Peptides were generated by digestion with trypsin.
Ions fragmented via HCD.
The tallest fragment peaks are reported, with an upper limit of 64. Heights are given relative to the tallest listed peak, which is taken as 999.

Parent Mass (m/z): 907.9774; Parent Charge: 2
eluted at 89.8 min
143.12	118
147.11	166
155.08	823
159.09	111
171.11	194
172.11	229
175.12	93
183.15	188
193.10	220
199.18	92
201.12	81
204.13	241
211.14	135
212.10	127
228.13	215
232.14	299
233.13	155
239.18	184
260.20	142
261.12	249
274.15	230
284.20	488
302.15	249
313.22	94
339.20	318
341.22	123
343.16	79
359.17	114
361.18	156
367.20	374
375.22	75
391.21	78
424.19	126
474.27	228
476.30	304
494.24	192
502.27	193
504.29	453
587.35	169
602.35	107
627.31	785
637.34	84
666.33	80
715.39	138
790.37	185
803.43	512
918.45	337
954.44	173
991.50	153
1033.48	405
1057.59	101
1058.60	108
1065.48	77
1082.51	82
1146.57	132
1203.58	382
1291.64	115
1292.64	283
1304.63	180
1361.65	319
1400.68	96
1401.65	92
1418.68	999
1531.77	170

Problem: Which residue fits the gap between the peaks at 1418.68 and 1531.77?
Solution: The gap amounts to 113.09; the matching residue is leucine or isoleucine (L/I) at residue mass 113.08.

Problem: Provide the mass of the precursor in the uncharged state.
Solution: A neutral mass of 1813.940 Da follows from (m/z − 1.00728) × 2.

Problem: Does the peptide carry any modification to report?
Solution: Nope.

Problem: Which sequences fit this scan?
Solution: IGIIGGTGLDDSEILEGR, 0.99

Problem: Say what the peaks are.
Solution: 175.12 (y1); 232.14 (y2); 361.18 (y3); 474.27 (y4); 587.35 (y5); 803.43 (y7); 918.45 (y8); 1033.48 (y9); 1146.57 (y10); 1203.58 (y11); 1304.63 (y12); 1361.65 (y13); 1418.68 (y14); 1531.77 (y15); 171.11 (b2); 284.20 (b3); 1401.65 (y14-NH3); 143.12 (a2); 228.13 (int. IGG); 341.22 (int. GIIG)

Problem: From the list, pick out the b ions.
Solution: b2 and b3.

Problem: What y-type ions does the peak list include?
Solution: y1, y2, y3, y4, y5, y7, y8, y9, y10, y11, y12, y13, y14 and y15.

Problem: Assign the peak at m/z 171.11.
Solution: That peak, m/z 171.11, is b2: the first 2 residues (IG), charge 1+.

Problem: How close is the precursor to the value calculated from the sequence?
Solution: The m/z calculates to 907.9784, so the error is -1.1 ppm.